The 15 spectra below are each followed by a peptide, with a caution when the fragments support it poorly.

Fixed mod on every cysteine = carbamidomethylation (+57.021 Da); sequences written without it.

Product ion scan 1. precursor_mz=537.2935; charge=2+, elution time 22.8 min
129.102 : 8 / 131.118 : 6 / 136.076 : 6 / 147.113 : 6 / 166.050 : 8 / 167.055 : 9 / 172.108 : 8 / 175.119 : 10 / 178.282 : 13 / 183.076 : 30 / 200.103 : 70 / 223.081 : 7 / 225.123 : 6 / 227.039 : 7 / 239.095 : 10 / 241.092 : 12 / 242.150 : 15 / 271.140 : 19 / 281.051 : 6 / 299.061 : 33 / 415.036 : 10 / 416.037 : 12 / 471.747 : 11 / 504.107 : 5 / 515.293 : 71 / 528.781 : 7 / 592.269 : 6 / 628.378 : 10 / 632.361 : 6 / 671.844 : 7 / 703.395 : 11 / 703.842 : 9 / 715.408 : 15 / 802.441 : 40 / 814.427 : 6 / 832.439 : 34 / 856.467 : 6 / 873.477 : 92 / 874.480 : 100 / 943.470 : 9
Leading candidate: AQASSIPVGSR as its M+1 isotope, probability 90%
PTMs: none | Calculated mass: 1071.5673 Da | Share of listed intensity explained: 62% | Measured neutral mass: 1072.572 Da (M+1 peak) | Stretches of unproven order: A1-Q2, P7-S10
Labelled peaks: 175.119 -> y1, 515.293 -> y5, 628.378 -> y6, 715.408 -> y7, 802.441 -> y8, 873.477 -> y9, 200.103 -> b2, 271.140 -> b3, 183.076 -> b2-NH3, 172.108 -> a2, 874.480 -> y9+i

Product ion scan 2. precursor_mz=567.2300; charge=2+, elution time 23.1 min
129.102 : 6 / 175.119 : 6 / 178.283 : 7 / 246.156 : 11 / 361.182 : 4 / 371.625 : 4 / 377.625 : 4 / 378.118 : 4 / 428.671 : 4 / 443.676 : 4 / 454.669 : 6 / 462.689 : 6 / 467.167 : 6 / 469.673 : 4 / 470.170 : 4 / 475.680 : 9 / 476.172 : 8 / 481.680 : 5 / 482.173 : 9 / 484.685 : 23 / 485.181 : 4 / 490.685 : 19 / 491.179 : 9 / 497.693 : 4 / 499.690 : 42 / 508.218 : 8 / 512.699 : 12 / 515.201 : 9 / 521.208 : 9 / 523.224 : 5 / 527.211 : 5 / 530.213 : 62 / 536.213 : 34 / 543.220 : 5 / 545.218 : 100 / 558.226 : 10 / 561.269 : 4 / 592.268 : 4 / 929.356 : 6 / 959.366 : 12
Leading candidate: not identified
Measured neutral mass: 1132.445 Da

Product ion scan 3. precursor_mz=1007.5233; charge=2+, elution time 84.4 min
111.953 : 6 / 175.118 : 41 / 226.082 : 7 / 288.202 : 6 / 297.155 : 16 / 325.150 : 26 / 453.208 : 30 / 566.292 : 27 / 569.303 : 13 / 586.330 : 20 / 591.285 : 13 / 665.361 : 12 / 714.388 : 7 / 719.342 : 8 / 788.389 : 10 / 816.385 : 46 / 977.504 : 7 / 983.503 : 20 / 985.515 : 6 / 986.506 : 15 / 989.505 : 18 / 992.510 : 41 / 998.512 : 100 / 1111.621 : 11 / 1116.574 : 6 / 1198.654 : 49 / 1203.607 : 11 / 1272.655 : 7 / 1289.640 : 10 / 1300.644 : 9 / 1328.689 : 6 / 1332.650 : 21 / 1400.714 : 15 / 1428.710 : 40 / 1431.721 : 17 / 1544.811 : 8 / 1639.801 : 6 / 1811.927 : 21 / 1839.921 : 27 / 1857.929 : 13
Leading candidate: no reliable match
Measured neutral mass: 2013.032 Da

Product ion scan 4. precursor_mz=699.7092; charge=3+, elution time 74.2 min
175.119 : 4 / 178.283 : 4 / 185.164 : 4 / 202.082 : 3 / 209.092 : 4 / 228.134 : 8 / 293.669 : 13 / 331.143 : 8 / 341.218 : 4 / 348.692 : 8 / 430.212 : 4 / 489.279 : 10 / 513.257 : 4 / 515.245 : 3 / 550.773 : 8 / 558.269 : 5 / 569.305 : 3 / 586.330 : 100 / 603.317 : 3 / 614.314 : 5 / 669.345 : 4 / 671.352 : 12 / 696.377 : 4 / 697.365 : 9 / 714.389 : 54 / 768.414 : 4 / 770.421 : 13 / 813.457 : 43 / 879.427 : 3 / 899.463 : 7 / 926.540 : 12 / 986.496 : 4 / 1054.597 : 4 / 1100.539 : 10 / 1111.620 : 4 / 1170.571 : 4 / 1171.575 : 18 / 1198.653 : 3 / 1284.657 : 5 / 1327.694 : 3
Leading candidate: unknown
Measured neutral mass: 2096.106 Da

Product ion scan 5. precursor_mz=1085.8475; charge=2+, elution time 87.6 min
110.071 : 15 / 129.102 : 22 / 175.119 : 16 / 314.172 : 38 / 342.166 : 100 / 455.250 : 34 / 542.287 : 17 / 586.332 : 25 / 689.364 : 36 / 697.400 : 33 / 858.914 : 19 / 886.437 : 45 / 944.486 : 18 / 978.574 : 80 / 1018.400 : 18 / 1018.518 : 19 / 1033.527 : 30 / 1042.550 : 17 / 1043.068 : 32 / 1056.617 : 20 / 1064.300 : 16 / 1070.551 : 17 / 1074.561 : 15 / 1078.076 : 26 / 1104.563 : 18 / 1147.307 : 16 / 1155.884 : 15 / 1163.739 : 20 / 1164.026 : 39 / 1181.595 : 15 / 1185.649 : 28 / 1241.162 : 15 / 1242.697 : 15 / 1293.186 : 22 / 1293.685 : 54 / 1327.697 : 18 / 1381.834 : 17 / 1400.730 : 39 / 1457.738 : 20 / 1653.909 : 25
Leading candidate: unidentified
Measured neutral mass: 2169.680 Da

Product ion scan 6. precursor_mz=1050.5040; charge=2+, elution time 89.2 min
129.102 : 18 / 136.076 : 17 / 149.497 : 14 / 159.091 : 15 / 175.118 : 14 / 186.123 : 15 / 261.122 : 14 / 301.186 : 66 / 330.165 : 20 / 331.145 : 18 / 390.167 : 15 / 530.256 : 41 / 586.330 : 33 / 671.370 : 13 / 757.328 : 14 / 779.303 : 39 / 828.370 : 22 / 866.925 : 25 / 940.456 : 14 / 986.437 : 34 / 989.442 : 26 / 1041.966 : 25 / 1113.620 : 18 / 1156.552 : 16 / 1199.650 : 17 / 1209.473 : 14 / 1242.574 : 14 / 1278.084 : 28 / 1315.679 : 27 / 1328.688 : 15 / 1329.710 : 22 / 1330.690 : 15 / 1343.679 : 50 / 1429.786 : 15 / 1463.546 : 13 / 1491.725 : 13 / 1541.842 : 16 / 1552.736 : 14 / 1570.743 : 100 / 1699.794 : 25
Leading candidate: SANKEESEKERPEEQGPR, probability 60% / another sequence or form, probability 40%
Measured neutral mass: 2098.993 Da
Labelled peaks: 175.118 -> y1, 1570.743 -> y13, 1699.794 -> y14, 530.256 -> b5, 1552.736 -> y13-H2O, 986.437 -> b9-NH3

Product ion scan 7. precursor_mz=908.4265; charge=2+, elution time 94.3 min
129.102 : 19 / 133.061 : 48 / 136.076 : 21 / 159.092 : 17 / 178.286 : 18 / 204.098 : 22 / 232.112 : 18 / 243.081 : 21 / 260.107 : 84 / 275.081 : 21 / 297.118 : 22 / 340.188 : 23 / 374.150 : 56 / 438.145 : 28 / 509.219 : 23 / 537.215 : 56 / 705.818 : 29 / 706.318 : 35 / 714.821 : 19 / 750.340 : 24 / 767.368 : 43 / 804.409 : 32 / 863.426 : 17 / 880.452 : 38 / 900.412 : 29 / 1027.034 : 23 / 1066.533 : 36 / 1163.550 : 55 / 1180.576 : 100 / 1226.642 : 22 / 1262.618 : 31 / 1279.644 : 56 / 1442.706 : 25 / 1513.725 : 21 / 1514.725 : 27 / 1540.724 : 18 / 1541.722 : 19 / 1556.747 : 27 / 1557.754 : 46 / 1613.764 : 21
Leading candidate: not identified
Measured neutral mass: 1814.838 Da

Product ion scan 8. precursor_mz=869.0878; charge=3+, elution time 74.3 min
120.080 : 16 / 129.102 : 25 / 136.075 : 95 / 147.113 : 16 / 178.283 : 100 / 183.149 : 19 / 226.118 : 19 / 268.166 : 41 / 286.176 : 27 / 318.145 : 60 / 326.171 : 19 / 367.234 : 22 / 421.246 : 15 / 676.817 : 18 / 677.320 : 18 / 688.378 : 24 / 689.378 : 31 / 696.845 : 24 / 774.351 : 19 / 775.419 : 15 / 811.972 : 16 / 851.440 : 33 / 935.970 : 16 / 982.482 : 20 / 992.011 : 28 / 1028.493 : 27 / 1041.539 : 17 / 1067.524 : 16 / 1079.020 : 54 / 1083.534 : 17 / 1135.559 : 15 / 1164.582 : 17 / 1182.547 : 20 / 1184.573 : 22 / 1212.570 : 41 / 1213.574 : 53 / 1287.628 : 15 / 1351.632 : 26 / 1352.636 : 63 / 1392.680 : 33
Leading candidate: no confident match
Measured neutral mass: 2604.242 Da

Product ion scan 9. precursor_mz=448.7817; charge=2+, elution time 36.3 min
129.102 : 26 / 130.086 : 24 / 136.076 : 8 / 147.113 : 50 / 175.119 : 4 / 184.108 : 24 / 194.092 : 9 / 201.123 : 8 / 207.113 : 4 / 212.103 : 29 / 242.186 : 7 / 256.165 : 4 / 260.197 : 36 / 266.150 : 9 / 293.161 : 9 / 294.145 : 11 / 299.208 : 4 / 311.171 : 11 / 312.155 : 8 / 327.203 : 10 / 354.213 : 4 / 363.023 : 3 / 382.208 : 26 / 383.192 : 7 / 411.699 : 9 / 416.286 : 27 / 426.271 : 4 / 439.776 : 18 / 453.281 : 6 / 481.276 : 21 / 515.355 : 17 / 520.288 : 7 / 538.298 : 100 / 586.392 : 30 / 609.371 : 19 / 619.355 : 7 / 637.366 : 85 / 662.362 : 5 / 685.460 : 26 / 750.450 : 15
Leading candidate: (-17.03)-QAKNIVLK, probability 70% / another sequence or form, probability 30%
Measured neutral mass: 895.549 Da
Labelled peaks: 147.113 -> y1, 260.197 -> y2, 586.392 -> y5, 311.171 -> b3, 538.298 -> b5, 637.366 -> b6, 750.450 -> b7, 129.102 -> y1-H2O, 130.086 -> y1-NH3, 242.186 -> y2-H2O, 293.161 -> b3-H2O, 294.145 -> b3-NH3, 520.288 -> b5-H2O, 619.355 -> b6-H2O, 609.371 -> a6, 439.776 -> precursor-H2O(2+), 327.203 -> internal NIV

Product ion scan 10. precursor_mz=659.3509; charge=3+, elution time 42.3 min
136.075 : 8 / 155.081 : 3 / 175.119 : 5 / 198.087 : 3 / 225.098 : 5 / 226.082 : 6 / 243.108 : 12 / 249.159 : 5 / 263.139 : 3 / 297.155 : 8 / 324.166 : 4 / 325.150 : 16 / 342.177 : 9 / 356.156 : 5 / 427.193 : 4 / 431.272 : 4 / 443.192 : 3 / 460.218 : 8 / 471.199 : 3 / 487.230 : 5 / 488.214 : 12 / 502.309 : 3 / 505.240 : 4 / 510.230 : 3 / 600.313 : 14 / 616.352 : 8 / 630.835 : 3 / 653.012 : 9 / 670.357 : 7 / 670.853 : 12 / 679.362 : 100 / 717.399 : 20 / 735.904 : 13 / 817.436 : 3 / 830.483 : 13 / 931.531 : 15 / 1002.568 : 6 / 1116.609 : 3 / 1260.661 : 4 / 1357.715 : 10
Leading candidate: not identified
Measured neutral mass: 1975.031 Da

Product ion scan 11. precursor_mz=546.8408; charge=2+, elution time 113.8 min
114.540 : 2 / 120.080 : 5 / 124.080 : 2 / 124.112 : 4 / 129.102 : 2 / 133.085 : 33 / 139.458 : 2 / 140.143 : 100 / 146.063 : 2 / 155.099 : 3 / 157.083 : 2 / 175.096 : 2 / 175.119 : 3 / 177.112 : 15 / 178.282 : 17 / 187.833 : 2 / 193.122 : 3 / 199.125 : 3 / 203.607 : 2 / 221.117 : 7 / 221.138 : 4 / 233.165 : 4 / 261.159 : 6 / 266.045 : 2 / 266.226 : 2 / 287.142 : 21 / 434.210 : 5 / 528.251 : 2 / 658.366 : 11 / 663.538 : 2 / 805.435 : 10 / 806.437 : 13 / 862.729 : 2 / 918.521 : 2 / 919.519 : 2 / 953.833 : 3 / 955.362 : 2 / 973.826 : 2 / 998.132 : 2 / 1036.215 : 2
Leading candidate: no reliable match
Measured neutral mass: 1091.667 Da

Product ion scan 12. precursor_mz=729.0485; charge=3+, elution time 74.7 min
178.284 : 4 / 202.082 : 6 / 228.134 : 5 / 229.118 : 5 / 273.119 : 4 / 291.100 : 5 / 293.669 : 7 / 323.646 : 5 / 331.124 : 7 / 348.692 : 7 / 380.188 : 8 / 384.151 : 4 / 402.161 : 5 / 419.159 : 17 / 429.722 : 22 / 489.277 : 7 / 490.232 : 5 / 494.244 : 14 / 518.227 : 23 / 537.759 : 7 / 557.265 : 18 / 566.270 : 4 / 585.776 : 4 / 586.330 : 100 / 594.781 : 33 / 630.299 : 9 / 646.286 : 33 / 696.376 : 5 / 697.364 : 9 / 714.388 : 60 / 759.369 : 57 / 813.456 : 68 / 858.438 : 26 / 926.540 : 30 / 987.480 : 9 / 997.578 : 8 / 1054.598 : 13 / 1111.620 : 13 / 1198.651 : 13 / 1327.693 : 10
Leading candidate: no confident match
Measured neutral mass: 2184.124 Da

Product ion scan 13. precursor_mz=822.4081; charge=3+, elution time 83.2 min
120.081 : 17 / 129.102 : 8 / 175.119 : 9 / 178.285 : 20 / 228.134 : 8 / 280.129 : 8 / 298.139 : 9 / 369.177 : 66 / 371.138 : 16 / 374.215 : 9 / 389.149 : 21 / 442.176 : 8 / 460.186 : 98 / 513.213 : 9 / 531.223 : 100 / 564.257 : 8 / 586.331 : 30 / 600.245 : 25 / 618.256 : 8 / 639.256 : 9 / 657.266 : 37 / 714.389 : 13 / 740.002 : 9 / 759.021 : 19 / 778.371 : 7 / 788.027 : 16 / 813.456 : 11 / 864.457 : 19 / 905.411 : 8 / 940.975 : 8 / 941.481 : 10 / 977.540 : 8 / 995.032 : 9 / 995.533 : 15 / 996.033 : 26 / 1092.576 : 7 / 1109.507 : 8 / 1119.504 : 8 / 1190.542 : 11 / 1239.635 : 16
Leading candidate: unidentified
Measured neutral mass: 2464.202 Da

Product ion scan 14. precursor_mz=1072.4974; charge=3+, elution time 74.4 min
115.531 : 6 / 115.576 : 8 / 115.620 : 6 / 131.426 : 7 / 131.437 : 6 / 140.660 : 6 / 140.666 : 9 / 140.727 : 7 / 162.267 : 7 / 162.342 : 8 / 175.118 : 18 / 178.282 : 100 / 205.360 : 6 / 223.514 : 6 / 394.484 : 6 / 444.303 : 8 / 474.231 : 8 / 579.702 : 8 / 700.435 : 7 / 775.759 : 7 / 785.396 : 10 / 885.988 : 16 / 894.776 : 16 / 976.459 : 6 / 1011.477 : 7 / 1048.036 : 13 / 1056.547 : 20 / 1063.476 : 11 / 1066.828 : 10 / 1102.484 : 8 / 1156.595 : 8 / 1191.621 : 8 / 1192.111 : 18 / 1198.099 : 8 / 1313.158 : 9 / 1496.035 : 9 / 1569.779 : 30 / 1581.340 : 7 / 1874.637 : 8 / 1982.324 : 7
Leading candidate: unknown
Measured neutral mass: 3214.470 Da

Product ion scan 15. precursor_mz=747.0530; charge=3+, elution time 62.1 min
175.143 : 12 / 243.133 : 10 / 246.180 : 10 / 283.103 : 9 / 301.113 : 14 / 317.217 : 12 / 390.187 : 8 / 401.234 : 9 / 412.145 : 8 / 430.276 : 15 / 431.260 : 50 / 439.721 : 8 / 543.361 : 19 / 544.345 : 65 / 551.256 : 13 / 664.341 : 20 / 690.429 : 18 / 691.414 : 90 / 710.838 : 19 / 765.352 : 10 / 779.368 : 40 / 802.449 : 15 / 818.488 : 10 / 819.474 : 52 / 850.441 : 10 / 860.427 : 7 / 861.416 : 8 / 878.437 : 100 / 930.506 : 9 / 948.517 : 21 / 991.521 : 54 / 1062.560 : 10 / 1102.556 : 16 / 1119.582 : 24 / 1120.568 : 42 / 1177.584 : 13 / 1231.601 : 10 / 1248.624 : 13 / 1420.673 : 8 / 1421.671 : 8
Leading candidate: unidentified
Measured neutral mass: 2238.137 Da

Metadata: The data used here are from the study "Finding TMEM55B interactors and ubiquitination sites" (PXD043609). Sample from Homo sapiens. The study asks how the lysosomal protein TMEM55B coordinates cellular responses to oxidative stress. GFP-tagged TMEM55B (wild type or the PPXY-motif mutant P66A) was immunoprecipitated from U2OS cells treated with or without sodium arsenite, and the interactors and ubiquitination sites of TMEM55B were identified by mass spectrometry. Adenovirus-expressed TMEM55B-WT-GFP or P66A-GFP in U2OS cells, ±300 µM NaAsO2 for 2 h; GFP-Trap immunoprecipitation, SDS-PAGE gel bands, TCEP/chloroacetamide, chymotrypsin digestion; nanoLC (Ultimate 3000) on Orbitrap Fusion Lumos; Mascot/Proteome Discoverer label-free AUC. Conditions of this sample: strain: U2OS; material: cells; genotype: overexpression of TMEM55B-GFP; extract: GFP immunoprecipitation, gel bands. The spectra come from Orbitrap Fusion Lumos, and fragmentation was by HCD.